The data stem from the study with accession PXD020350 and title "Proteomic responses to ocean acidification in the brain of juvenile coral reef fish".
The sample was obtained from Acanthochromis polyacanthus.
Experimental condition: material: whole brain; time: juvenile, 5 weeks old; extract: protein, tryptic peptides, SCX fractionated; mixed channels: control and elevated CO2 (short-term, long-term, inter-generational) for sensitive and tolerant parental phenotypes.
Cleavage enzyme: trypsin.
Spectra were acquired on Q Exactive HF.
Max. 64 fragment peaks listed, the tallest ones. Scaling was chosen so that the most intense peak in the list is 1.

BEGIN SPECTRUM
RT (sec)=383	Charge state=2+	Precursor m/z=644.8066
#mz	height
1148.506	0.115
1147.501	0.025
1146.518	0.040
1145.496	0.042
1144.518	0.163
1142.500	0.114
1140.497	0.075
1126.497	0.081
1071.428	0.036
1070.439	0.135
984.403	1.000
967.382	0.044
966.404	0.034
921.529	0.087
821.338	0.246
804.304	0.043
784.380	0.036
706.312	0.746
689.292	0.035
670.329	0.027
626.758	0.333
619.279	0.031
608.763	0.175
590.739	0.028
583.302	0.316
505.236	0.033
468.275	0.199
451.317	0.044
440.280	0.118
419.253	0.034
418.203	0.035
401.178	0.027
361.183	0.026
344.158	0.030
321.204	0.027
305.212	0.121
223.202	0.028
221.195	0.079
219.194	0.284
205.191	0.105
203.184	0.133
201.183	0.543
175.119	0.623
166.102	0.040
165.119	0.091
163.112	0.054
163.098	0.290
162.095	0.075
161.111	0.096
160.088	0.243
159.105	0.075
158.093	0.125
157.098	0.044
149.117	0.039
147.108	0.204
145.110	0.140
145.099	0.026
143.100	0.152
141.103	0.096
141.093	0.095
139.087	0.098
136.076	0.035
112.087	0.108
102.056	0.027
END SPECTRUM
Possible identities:
- [iTRAQ8plex]-YDSNSGGER (prob. 0.99)
Chemical formula: C45[13C]7H81N16[15N]O21 | Error: -0.9 ppm | Matched intensity: 35% | Cleavages seen: 7 of 8 | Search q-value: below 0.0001 | Source protein: Proteasome 26S subunit, ATPase 1b (A0A3Q1G583) | Position in protein: 295-303 | Protein's organism: Acanthochromis polyacanthus | Measured neutral mass: 1287.599 Da
Peak identities:
immonium E	102.056
immonium R-NH3	112.087
immonium Y	136.076
y1-NH3	158.093
y1	175.119
whole tag	305.212
y3-NH3	344.158
y3	361.183
y4-NH3	401.178
y4	418.203
a1	440.280
b1	468.275
y5	505.236
b2	583.302
y6	619.279
b3	670.329
y7-NH3	689.292
y7	706.312
b4	784.380
y8-NH3	804.304
y8	821.338